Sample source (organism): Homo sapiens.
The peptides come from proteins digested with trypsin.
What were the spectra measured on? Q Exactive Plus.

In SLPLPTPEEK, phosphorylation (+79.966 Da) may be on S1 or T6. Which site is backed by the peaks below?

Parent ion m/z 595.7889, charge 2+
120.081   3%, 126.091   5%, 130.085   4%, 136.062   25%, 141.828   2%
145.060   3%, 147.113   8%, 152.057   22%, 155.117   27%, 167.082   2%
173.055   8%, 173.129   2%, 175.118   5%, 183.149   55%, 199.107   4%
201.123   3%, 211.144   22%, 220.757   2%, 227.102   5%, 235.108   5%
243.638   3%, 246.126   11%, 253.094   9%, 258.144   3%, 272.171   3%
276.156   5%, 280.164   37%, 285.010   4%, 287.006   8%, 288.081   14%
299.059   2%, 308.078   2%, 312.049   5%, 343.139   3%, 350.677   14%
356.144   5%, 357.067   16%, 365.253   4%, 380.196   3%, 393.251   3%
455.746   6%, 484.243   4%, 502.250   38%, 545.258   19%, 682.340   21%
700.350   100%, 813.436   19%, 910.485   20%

Take y6 at 700.350, y7 at 813.436 and y8 at 910.485: this evidence fits S1 and not T6. Site: S1. Peptide: S(ph)LPLPTPEEK.

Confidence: 99%
Fragment assignments:
130.085	y1-NH3
147.113	y1
183.149	int. LP-CO
199.107	int. PT
211.144	int. LP
227.102	int. PE
253.094	a2
258.144	y2-H2O
276.156	y2
280.164	b3-H3PO4
350.677	y6^2
356.144	int. PEE
393.251	b4-H3PO4
455.746	y8^2
484.243	y4-H2O
502.250	y4
682.340	y6-H2O
700.350	y6
813.436	y7
910.485	y8